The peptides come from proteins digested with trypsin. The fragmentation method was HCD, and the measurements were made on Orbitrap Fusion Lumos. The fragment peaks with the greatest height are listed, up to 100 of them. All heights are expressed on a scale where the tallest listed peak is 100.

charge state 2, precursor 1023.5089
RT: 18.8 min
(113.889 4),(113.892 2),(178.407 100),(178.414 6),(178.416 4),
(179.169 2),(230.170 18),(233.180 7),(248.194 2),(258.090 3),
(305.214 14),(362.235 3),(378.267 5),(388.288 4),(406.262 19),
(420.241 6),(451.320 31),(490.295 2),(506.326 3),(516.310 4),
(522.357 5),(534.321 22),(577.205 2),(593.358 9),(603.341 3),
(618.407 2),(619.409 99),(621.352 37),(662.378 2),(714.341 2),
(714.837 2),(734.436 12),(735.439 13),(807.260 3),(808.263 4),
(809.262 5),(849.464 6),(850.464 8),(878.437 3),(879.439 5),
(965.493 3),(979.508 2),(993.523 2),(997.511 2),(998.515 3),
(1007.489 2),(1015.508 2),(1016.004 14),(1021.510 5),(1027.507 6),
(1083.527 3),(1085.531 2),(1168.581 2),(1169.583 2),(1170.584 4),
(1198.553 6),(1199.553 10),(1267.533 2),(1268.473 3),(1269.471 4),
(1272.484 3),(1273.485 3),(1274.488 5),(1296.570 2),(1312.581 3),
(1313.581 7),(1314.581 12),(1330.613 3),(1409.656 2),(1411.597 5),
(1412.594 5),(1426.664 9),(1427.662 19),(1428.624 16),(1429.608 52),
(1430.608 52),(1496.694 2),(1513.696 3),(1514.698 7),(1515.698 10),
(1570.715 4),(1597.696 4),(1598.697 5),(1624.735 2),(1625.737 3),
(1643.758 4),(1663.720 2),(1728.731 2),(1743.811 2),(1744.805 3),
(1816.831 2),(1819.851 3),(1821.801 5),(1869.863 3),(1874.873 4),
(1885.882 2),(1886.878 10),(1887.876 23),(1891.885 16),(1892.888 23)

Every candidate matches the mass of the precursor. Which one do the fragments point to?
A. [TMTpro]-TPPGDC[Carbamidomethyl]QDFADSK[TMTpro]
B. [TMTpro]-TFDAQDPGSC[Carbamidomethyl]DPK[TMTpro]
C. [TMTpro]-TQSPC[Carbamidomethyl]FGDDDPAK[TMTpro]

C: [TMTpro]-TQSPC[Carbamidomethyl]FGDDDPAK[TMTpro].

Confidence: almost certain
Matched peaks: 305.214: cleaved tag; 378.267: a1; 406.262: b1; 451.320: y1; 506.326: a2; 516.310: b2-H2O; 522.357: y2; 534.321: b2; 577.205: int. PC[Carbamidomethyl]FGD; 593.358: a3; 603.341: b3-H2O; 619.409: y3; 621.352: b3; 734.436: y4; 849.464: y5; 878.437: b5; 1007.489: b6-H2O; 1021.510: y7; 1168.581: y8; 1169.583: y8 M+1; 1312.581: b9